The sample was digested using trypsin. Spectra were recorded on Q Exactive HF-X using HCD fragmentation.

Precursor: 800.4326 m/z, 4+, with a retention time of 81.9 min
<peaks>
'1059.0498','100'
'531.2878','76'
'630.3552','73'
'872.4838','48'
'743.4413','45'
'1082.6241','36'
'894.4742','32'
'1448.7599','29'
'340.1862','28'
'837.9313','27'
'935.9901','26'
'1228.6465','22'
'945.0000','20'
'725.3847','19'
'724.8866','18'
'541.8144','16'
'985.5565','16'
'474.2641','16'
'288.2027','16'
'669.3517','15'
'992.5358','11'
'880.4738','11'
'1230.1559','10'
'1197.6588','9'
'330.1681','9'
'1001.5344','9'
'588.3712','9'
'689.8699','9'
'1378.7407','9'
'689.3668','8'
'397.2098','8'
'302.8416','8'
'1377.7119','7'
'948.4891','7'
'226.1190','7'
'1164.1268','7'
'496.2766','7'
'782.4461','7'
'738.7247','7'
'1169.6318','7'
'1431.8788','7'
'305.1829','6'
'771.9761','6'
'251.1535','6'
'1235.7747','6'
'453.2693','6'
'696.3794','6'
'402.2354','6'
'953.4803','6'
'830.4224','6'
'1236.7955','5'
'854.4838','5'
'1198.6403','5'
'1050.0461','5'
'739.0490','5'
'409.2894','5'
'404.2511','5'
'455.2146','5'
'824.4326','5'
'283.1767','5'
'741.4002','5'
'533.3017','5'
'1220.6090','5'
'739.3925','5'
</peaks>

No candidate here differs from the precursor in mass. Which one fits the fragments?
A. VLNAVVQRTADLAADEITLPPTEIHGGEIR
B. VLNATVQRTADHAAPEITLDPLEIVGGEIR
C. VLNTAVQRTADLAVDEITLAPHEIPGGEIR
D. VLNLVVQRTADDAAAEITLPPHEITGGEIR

Option B.

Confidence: 99%
Interpreted peaks:
288.2027: y2
474.2641: y4
531.2878: y5
630.3552: y6
743.4413: y7
872.4838: y8
985.5565: y9
1082.6241: y10
541.8144: y10 2+
1197.6588: y11
739.3925: y21 3+
1169.6318: b11
1377.7119: b13
689.3668: b13 2+
1448.7599: b14
724.8866: b14 2+
837.9313: b16 2+
894.4742: b17 2+
945.0000: b18 2+
1001.5344: b19 2+
1059.0498: b20 2+
738.7247: b21 3+
1164.1268: b22 2+
1228.6465: b23 2+
854.4838: y8-H2O
533.3017: y10-NH3 2+
935.9901: b18-H2O 2+
992.5358: b19-H2O 2+
1050.0461: b20-H2O 2+
330.1681: int(TLD)
340.1862: int(PEI)
453.2693: int(PLEI)
455.2146: int(DPLE)
689.8699: b13 2+ isotope
725.3847: b14 2+ isotope